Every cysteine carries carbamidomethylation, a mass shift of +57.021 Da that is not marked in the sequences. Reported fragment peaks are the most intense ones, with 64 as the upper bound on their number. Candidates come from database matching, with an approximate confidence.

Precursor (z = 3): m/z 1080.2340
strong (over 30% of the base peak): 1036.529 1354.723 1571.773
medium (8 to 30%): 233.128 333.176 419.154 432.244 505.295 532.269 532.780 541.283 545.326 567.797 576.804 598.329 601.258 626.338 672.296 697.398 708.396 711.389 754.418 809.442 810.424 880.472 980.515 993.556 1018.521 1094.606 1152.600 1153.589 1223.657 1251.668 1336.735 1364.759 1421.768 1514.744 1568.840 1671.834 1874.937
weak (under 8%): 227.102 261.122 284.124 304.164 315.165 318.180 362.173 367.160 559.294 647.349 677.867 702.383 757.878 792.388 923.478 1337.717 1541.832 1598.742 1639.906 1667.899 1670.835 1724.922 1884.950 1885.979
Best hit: ALRQEVGPETAVLGFVGCPYTLATYIVEGK
Reliability: 99%
Molecular formula: C147H232N36O44S
Precursor mass error: +1.8 ppm
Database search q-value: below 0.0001
Taxon: Phaeodactylum tricornutum
Peak assignments: {"y(3)": 333.176, "y(4)": 432.244, "y(5)": 545.326, "y(6)": 708.396, "y(7)": 809.442, "y(8)": 880.472, "y(9)": 993.556, "y(10)": 1094.606, "y(12)": 1354.723, "y(12)²⁺": 677.867, "y(13)": 1514.744, "y(13)²⁺": 757.878, "y(14)": 1571.773, "y(15)": 1670.835, "y(17)": 1874.937, "b(5)": 598.329, "b(6)": 697.398, "b(7)": 754.418, "b(9)": 980.515, "b(10)²⁺": 541.283, "b(11)": 1152.600, "b(11)²⁺": 576.804, "b(12)": 1251.668, "b(12)²⁺": 626.338, "b(13)": 1364.759, "b(14)": 1421.768, "b(14)²⁺": 711.389, "b(15)": 1568.840, "b(16)": 1667.899, "b(17)": 1724.922, "b(18)": 1884.950, "y(3)-H2O": 315.165, "b(11)-H2O²⁺": 567.797, "b(14)-H2O²⁺": 702.383, "a(16)": 1639.906, "internal PE": 227.102, "internal PY-CO": 233.128, "internal PY": 261.122, "internal GPE": 284.124, "internal GFV": 304.164, "internal LGF": 318.180, "internal PYT": 362.173, "y(15) M+1": 1671.834}

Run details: The sample is from Phaeodactylum tricornutum. Sample details: material: cells. Protease used: trypsin. The instrument in this experiment was Q Exactive Plus.